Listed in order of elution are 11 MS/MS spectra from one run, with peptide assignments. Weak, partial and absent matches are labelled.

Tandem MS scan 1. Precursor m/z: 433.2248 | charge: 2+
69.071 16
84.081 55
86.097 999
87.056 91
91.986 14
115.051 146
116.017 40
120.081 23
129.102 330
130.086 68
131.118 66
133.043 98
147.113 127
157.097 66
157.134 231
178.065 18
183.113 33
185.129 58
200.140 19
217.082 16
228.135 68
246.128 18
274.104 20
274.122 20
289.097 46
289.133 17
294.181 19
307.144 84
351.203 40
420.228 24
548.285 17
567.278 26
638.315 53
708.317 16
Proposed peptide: (carb)-AIASEGFK
Chance of being right: 90%
Alternative assignments: none close
Theoretical neutral mass: 864.4341 Da
Error: +1.1 ppm
Bonds covered: 6 of 7
Assignments: 84.081 immonium K-NH3; 86.097 immonium L/I; 87.056 a1; 115.051 b1; 120.081 immonium F; 129.102 y1-H2O; 130.086 y1-NH3; 147.113 y1; 157.134 internal IA-CO; 185.129 internal IA; 200.140 a2; 217.082 internal SE; 228.135 b2; 274.104 internal SEG; 294.181 y2; 351.203 y3; 567.278 y5; 638.315 y6

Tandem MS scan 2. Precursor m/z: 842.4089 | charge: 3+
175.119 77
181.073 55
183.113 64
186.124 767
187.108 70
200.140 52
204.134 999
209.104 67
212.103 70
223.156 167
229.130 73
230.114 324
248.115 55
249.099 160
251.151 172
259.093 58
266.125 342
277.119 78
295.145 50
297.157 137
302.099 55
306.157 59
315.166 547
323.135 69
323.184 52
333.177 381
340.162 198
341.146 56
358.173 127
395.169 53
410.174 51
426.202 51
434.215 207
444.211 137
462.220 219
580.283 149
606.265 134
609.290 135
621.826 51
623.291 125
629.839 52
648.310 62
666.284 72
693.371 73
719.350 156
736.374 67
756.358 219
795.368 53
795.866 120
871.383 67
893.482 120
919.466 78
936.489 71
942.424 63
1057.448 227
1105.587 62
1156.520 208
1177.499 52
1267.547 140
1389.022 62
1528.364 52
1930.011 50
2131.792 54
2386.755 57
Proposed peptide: (carb)-GKEQHISIPAHQVDADFFEEGK
Chance of being right: 85%
Alternative assignments: none close
Theoretical neutral mass: 2524.1983 Da
Error: +2.6 ppm
Bonds covered: 14 of 21
Assignments: 186.124 y2-H2O; 187.108 y2-NH3; 204.134 y2; 209.104 internal AH; 212.103 b2-NH3; 223.156 internal HI-CO; 229.130 b2; 251.151 internal HI; 259.093 internal EE; 266.125 internal QH; 277.119 internal FE; 295.145 internal FF; 302.099 internal DAD; 306.157 internal PAH; 315.166 y3-H2O; 333.177 y3; 340.162 b3-H2O; 341.146 b3-NH3; 358.173 b3; 395.169 internal EQH; 410.174 internal DFF; 434.215 internal PAHQ; 444.211 y4-H2O; 462.220 y4; 606.265 b5-NH3; 609.290 y5; 623.291 b5; 648.310 internal PAHQVD; 719.350 b6-NH3; 736.374 b6; 756.358 y6; 795.368 y14^2; 871.383 y7; 919.466 b8-NH3; 936.489 b8; 942.424 y8; 1057.448 y9; 1156.520 y10; 1267.547 y11-NH3

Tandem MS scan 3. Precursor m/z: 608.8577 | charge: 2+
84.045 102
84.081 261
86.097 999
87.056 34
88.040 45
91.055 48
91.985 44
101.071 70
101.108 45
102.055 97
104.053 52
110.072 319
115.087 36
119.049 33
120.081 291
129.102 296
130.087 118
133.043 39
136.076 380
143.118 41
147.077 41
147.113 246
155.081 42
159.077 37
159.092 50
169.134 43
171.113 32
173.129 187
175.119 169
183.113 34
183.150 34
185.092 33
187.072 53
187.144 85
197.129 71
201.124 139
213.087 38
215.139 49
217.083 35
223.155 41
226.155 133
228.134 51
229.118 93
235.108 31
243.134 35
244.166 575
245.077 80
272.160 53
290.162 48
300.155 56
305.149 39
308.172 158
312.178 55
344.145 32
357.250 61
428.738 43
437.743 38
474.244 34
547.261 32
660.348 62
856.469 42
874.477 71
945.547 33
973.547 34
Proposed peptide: (carb)-RFEAIITVPK
Chance of being right: 50%
Alternative assignments: none close
Assignments: 84.045 immonium E-H2O; 84.081 immonium K-NH3; 86.097 immonium L/I; 101.108 immonium K; 102.055 immonium E; 120.081 immonium F; 129.102 y1-H2O; 130.087 y1-NH3; 147.113 y1; 226.155 y2-H2O; 244.166 y2; 428.738 b7-H2O^2; 437.743 b7^2; 547.261 b4; 660.348 b5; 856.469 b7-H2O; 874.477 b7; 945.547 a8; 973.547 b8

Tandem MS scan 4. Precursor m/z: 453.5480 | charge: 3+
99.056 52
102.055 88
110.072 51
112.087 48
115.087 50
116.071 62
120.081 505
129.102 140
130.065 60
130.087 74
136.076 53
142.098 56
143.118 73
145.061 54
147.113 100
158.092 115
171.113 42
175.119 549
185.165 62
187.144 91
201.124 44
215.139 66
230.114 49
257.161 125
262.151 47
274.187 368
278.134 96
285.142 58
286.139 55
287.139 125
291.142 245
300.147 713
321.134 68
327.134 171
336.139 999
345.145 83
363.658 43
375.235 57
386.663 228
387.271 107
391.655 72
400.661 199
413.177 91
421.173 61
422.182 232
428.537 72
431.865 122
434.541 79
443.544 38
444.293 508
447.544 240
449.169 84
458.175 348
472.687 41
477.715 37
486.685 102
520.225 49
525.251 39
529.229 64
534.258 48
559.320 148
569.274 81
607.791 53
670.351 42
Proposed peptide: GSFLIDEDGLVR, carrying a calcium ion in place of two protons (+37.947 Da) at an undetermined site
Chance of being right: 90%
Alternative assignments: none close
Assignments: 102.055 immonium E; 112.087 immonium R-NH3; 120.081 immonium F; 145.061 b2; 158.092 y1-NH3; 175.119 y1; 257.161 y2-NH3; 274.187 y2; 286.139 internal DGL; 387.271 y3; 421.173 y7^2; 434.541 y11^3; 444.293 y4; 447.544 prec-H2O^3; 477.715 y8^2; 525.251 y9-H2O^2; 534.258 y9^2; 559.320 y5; 607.791 y10^2; 670.351 y6-H2O

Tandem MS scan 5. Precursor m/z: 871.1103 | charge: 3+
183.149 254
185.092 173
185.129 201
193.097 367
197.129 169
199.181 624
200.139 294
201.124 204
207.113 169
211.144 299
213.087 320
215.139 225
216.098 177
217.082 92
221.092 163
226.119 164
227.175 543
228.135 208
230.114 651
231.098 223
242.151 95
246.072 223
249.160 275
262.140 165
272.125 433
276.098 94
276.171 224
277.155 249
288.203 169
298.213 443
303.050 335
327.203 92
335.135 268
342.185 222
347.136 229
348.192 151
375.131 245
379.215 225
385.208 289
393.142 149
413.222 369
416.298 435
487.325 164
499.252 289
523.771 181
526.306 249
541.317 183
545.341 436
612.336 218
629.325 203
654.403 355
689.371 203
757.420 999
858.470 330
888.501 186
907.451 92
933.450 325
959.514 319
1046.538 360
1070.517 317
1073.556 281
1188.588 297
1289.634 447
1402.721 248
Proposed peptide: (carb)-DSFKPLMALYLTDNTTPDEIRK
Chance of being right: 75%
Alternative assignments: none close
Assignments: 200.139 y3-NH3^2; 246.072 b2; 342.185 internal PLM; 348.192 internal ALY; 375.131 b3-H2O; 379.215 y6^2; 393.142 b3; 413.222 internal PLMA; 416.298 y3; 523.771 b9^2; 526.306 internal PLMAL; 545.341 y4; 689.371 internal PLMALY; 757.420 y6; 858.470 y7; 933.450 b8; 959.514 y8; 1046.538 b9; 1073.556 y9; 1188.588 y10; 1289.634 y11; 1402.721 y12

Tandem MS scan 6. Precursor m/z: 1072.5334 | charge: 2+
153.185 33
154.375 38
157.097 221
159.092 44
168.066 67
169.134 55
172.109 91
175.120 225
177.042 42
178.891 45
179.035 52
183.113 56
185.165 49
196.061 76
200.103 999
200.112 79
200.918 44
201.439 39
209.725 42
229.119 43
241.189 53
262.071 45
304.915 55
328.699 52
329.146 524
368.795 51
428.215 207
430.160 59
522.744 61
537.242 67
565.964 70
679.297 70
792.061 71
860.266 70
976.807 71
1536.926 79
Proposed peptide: (carb)-GVEVIGVSIDSQFSHNAWR
Chance of being right: 40%
Alternative assignments: none close
Assignments: 157.097 internal GV; 159.092 immonium W; 172.109 a2; 175.120 y1; 200.103 b2; 229.119 internal VE; 329.146 b3; 428.215 b4

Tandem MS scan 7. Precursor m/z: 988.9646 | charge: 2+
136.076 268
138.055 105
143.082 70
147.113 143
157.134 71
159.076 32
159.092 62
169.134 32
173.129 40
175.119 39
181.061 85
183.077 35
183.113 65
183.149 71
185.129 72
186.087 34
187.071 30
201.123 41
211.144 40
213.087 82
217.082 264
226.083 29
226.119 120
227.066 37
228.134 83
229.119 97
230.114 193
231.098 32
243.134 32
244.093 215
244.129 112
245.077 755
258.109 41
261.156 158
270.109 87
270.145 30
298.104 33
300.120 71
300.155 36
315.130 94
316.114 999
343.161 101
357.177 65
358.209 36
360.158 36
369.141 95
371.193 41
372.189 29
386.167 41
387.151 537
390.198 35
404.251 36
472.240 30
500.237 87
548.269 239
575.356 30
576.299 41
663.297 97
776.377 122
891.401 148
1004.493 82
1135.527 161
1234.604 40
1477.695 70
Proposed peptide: DQ(deam)AAIDQVMIDLDGTENK
Chance of being right: 95%
Alternative assignments: none close
Theoretical neutral mass: 1975.9045 Da
Error: +5.2 ppm
Bonds covered: 14 of 17
Assignments: 143.082 internal AA; 147.113 y1; 157.134 internal AI-CO; 159.076 internal GT; 185.129 internal AI; 201.123 internal ID-CO; 213.087 internal TE-H2O; 217.082 a2; 227.066 b2-H2O; 228.134 internal QV; 229.119 internal ID; 231.098 internal TE; 244.093 internal DQ; 244.129 y2-NH3; 245.077 b2; 261.156 y2; 298.104 b3-H2O; 300.155 internal AID; 316.114 b3; 343.161 internal DQV; 357.177 internal IDQ; 360.158 internal MID; 369.141 b4-H2O; 371.193 internal AAID; 372.189 y3-H2O; 387.151 b4; 390.198 y3; 472.240 a5; 500.237 b5; 548.269 y5; 663.297 y6; 776.377 y7; 891.401 y8; 1004.493 y9; 1135.527 y10; 1234.604 y11; 1477.695 y13

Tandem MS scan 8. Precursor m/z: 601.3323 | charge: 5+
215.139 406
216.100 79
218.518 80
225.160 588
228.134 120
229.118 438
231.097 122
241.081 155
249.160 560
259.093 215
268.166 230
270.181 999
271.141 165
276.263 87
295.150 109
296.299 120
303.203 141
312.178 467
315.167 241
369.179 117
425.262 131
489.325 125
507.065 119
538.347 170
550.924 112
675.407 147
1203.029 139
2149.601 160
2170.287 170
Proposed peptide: VAVVGGGNTAVEEALYLSNIAAQVHLIHR picked at isotope +1
Chance of being right: 55%
Alternative assignments: none close
Assignments: 270.181 b3; 271.141 internal AAQ; 295.150 y2-NH3; 312.178 y2; 315.167 internal LSN; 425.262 y3; 538.347 y4; 675.407 y5

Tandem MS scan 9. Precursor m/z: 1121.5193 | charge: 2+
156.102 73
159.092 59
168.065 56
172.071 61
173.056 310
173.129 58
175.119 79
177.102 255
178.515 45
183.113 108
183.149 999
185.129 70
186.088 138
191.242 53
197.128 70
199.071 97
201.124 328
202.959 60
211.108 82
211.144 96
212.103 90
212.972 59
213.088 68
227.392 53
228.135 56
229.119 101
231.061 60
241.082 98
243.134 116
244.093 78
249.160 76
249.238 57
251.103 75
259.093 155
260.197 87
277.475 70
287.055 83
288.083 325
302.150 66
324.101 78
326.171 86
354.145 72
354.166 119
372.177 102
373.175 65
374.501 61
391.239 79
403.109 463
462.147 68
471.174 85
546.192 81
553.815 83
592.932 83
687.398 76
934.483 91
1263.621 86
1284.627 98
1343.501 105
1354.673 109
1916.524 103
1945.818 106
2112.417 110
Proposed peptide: DGDDIEELATYINGQTDMLK picked at isotope +1
Chance of being right: 85%
Alternative assignments: none close
Theoretical neutral mass: 2240.0155 Da
Bonds covered: 6 of 19
Assignments: 173.056 b2; 260.197 y2; 288.083 b3; 391.239 y3; 403.109 b4; 1354.673 y12

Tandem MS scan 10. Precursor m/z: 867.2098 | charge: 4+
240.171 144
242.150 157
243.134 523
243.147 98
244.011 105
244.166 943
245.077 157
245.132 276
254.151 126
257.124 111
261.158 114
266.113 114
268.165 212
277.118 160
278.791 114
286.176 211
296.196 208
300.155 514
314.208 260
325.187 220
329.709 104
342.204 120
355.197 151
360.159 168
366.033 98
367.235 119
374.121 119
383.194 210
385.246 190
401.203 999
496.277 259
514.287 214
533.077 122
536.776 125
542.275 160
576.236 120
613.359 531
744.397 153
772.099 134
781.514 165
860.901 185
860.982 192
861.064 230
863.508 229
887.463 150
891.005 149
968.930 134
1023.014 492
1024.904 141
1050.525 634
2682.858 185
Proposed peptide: IVTALDIMLEGPLGGAAFNNEFGRPNLLGYFR
Chance of being right: 60%
Alternative assignments: none close
Assignments: 243.134 y3^2; 257.124 internal GGAA; 268.165 internal GPL; 286.176 internal TAL; 296.196 b3-H2O; 300.155 internal ALD; 314.208 b3; 325.187 internal PNL; 342.204 internal LDI; 360.159 internal DIM; 367.235 b4-H2O; 385.246 b4; 401.203 internal TALD; 542.275 y4; 613.359 b6; 1050.525 y19^2

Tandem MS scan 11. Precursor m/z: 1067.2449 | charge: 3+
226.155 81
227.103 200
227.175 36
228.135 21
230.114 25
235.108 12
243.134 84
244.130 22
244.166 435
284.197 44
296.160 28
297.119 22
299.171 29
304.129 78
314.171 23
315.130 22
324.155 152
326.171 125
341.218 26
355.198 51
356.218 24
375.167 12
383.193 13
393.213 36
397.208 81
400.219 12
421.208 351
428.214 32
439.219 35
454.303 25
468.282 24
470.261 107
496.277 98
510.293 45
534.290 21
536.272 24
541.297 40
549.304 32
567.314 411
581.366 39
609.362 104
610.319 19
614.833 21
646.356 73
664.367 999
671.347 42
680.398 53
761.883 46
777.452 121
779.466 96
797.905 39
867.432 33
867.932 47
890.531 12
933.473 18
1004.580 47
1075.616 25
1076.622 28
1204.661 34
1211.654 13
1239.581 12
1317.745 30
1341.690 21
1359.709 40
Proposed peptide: LGLPEVAVNSFTM(ox)YASAILEANLLPPPEPK picked at isotope +2
Chance of being right: 90%
Alternative assignments: none close
Theoretical neutral mass: 3196.6730 Da
Bonds covered: 15 of 29
Assignments: 226.155 y2-H2O; 227.103 internal PE; 227.175 internal IL; 228.135 internal NL; 230.114 internal ASA; 235.108 internal SF; 243.134 internal LE; 244.166 y2; 284.197 b3; 296.160 internal LEA-H2O; 297.119 internal EAN-H2O; 299.171 internal ANL; 314.171 internal LEA; 315.130 internal EAN; 324.155 internal PPE; 326.171 internal PEV; 341.218 internal NLL; 355.198 y3-H2O; 356.218 internal ILE; 397.208 internal GLPE; 421.208 internal PPPE; 428.214 internal LEAN; 470.261 y4; 496.277 internal PEVAV; 510.293 b5; 549.304 y5-H2O; 567.314 y5; 581.366 a6; 609.362 b6; 610.319 internal PEVAVN; 646.356 y6-H2O; 664.367 y6; 680.398 b7; 777.452 y7; 779.466 b8; 890.531 y8; 1004.580 y9; 1075.616 y10; 1076.622 y10+i; 1204.661 y11; 1317.745 y12

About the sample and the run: Organism: Vibrio anguillarum. Digest: trypsin. MS2 spectra: HCD, acquired on Q Exactive.